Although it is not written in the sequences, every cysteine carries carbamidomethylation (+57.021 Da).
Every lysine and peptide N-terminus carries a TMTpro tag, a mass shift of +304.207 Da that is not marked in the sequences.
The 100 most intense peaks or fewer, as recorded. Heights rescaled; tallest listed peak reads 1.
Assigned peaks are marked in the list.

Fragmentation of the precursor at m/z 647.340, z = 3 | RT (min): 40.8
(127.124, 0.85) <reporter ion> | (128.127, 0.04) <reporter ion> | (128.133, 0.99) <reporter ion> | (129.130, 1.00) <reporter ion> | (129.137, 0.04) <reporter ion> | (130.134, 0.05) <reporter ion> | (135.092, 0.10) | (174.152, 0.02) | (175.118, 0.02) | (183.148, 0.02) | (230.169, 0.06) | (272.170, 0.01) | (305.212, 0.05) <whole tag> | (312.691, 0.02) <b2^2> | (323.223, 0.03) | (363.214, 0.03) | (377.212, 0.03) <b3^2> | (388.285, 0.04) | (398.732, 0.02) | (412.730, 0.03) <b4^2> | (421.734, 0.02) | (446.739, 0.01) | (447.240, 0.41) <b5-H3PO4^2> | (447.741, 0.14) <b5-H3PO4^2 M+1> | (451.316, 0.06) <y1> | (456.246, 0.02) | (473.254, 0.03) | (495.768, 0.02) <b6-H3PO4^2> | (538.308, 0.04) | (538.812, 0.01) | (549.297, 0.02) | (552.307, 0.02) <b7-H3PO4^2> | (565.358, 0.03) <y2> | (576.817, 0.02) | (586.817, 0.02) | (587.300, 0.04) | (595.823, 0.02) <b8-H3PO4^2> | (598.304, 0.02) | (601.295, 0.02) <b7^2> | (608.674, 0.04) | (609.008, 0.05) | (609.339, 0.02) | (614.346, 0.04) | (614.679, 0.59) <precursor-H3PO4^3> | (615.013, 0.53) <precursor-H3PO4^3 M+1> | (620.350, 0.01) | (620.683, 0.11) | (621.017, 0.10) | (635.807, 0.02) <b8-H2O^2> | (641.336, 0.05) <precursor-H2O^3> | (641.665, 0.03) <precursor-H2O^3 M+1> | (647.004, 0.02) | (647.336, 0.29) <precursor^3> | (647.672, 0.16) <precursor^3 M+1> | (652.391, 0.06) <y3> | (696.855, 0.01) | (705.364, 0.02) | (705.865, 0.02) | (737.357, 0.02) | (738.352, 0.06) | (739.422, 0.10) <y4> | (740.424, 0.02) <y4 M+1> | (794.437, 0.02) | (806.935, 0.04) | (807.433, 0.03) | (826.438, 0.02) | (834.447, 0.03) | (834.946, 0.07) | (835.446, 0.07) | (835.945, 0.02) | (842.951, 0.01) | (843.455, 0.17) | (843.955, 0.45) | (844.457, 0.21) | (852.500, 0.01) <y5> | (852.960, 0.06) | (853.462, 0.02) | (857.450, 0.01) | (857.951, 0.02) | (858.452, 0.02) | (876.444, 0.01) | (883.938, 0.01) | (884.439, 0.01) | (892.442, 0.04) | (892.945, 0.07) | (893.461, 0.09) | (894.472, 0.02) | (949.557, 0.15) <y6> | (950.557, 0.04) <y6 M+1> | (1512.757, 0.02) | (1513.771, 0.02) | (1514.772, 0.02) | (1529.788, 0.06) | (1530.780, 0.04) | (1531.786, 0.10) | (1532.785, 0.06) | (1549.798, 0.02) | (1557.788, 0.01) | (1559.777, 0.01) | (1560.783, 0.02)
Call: YREAS(ph)PLSSNK - 0.99
PTMs: phosphorylation on S5
Molecular formula: C69[13C]14H137N18[15N]4O28P
Monoisotopic mass: 1939.0061 Da
Explained intensity: 66%
Cleavages seen: 9 of 10
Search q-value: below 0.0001
Observed mass: 1938.998 Da
Order taken from the database: Y1-R2

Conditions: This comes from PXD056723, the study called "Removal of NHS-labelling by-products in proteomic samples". Organisms in this study: Homo sapiens and Bos taurus. The study develops a post-labelling treatment to reverse over-labelling of serine, threonine and tyrosine residues by NHS-ester isobaric (TMT) reagents, aiming to improve identification and quantitation. A BSA/casein digest was treated with methanol, ammonium hydroxide, hydroxylamine or methylamine, and TMTpro-labelled Expi293 human cell peptides were quenched with Tris, hydroxylamine or methylamine, then pooled and phospho-enriched to test compatibility with phosphopeptides. Sample conditions: strain: Expi293; material: cell line tryptic peptides; treatment: pooled quench conditions; extract: phosphopeptide enriched (Zr IMAC); pooled channels: Tris, hydroxylamine, methylamine quench. Peptides were generated by digestion with trypsin. Spectra were recorded on Orbitrap Ascend using HCD fragmentation.